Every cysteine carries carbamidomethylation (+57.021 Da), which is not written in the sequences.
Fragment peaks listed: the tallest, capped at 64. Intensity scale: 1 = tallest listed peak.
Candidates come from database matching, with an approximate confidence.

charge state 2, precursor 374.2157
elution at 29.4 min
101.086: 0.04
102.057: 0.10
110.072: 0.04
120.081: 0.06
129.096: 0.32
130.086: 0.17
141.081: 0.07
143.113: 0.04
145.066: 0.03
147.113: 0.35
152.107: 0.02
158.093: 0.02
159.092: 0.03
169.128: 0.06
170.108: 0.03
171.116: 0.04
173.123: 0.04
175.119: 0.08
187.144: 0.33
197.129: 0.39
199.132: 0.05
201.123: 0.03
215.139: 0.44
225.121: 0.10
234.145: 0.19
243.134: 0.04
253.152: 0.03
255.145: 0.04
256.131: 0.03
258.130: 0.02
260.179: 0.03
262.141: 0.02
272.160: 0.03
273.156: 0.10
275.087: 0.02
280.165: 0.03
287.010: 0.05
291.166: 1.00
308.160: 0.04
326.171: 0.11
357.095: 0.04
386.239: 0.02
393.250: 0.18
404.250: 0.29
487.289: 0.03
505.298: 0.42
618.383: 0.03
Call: ELTIGSK
Confidence in the match: weak
Lower-ranked matches: ELTLGSK (weak)
Neutral mass: 746.417 Da
Peak labels under the best match:
101.086: 0.04 = none
102.057: 0.10 = none
110.072: 0.04 = none
120.081: 0.06 = none
129.096: 0.32 = none
130.086: 0.17 = y1-NH3
141.081: 0.07 = none
143.113: 0.04 = none
145.066: 0.03 = none
147.113: 0.35 = y1
152.107: 0.02 = none
158.093: 0.02 = none
159.092: 0.03 = none
169.128: 0.06 = none
170.108: 0.03 = none
171.116: 0.04 = none
173.123: 0.04 = none
175.119: 0.08 = none
187.144: 0.33 = none
197.129: 0.39 = none
199.132: 0.05 = none
201.123: 0.03 = none
215.139: 0.44 = a2
225.121: 0.10 = b2-H2O
234.145: 0.19 = y2
243.134: 0.04 = b2
253.152: 0.03 = y5++
255.145: 0.04 = none
256.131: 0.03 = none
258.130: 0.02 = none
260.179: 0.03 = none
262.141: 0.02 = none
272.160: 0.03 = int(TIG)
273.156: 0.10 = y3-H2O
275.087: 0.02 = none
280.165: 0.03 = none
287.010: 0.05 = none
291.166: 1.00 = y3
308.160: 0.04 = none
326.171: 0.11 = b3-H2O
357.095: 0.04 = none
386.239: 0.02 = y4-H2O
393.250: 0.18 = none
404.250: 0.29 = y4
487.289: 0.03 = y5-H2O
505.298: 0.42 = y5
618.383: 0.03 = y6

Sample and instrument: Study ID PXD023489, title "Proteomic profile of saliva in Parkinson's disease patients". Sample species: Homo sapiens. Recorded for this sample: material: saliva. Peptides were produced with trypsin as the protease. MS/MS acquired on Q Exactive.